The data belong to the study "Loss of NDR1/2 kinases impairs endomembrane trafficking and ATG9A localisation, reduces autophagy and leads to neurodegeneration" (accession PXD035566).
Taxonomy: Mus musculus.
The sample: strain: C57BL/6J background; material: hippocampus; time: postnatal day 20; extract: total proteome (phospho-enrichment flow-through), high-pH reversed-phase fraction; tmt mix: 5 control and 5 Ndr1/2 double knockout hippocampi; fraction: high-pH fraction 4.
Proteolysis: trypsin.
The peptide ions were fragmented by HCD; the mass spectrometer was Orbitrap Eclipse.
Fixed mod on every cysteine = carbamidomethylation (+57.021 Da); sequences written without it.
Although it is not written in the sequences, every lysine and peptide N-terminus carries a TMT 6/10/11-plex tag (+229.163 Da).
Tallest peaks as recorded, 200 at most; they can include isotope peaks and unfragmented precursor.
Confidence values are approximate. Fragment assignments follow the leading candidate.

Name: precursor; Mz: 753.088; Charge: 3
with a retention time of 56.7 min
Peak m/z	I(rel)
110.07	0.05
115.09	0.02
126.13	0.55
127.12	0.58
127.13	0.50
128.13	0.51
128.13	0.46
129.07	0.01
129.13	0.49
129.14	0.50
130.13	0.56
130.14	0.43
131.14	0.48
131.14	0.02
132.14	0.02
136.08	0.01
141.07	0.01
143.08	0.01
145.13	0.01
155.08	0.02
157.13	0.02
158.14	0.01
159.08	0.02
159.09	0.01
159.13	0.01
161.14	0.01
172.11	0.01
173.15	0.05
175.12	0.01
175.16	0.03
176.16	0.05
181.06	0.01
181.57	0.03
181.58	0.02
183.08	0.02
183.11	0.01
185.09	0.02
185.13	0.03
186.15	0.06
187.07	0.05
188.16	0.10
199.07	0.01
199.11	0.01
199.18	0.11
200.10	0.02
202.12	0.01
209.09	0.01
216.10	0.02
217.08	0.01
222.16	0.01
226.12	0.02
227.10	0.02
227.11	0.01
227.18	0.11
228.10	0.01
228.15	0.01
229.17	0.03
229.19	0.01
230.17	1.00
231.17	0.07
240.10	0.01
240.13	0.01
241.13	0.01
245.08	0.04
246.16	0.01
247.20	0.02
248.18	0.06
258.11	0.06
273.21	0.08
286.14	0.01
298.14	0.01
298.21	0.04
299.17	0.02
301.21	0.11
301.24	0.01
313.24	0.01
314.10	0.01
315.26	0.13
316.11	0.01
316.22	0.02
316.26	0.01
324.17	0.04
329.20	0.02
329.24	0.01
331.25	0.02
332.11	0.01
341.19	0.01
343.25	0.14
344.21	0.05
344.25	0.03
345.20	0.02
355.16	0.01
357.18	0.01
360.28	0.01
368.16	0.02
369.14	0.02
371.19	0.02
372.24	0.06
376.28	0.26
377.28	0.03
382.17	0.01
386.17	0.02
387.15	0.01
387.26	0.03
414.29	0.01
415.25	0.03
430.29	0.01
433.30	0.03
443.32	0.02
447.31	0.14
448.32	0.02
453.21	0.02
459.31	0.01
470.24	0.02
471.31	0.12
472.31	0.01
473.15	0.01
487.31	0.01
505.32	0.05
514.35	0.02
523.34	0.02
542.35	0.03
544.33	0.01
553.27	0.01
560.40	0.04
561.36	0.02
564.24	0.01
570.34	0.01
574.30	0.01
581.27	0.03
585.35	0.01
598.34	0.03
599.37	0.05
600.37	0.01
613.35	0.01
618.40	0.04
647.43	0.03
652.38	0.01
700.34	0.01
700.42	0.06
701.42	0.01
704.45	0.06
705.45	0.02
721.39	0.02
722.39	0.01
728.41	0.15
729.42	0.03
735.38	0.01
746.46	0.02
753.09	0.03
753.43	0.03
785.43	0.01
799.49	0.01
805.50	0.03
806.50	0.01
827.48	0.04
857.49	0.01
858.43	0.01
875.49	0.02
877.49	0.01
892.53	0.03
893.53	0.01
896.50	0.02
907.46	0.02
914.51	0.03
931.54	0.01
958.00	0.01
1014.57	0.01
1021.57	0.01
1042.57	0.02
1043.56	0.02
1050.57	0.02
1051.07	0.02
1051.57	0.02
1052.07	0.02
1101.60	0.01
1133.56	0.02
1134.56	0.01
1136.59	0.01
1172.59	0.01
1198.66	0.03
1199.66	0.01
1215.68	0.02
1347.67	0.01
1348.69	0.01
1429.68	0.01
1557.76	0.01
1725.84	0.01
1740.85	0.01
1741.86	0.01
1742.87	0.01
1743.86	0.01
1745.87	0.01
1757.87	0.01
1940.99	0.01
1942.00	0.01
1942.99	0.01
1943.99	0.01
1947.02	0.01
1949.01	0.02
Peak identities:
376.28	y1 +K
505.32	y2 +E
618.40	y3 +L
746.46	y4 +Q
1215.68	y8
958.00	y15++
343.25	b1 +I
471.31	b2 +Q
542.35	b3 +A
599.37	b4 +G
728.41	b5 +E
827.48	b6 +V
914.51	b7 +S
1042.57	b8 +Q
487.31	y2-H2O
857.49	y5-H2O
1014.57	y6-NH3
1101.60	y7-NH3
1198.66	y8-NH3
896.50	b7-H2O
315.26	a1
443.32	a2
514.35	a3
700.42	a5
799.49	a6
753.09	parent+++
240.10	int. AGE-H2O
258.11	int. AGE
286.14	int. GEV
341.19	int. PSR
357.18	int. AGEV
371.19	int. EQL
386.17	int. QAGE
470.24	int. PSRE
230.17	cleaved tag
126.13	tag reporter
127.12	tag reporter
127.13	tag reporter
128.13	tag reporter
128.13	tag reporter
129.13	tag reporter
129.14	tag reporter
130.13	tag reporter
130.14	tag reporter
131.14	tag reporter
131.14	tag reporter
132.14	tag reporter isotope
231.17	cleaved tag isotope
316.26	a1 isotope
377.28	y1 isotope
472.31	b2 isotope
600.37	b4 isotope
701.42	a5 isotope
729.42	b5 isotope
753.43	parent+++ isotope
1199.66	y8-NH3 isotope
Rank 1: IQAGEVSQPSREQLEK (prob. 99%)
Formula: C91[13C]8H167N25[15N]2O32 | Matched intensity: 71% | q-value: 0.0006 | Neutral mass: 2256.242 Da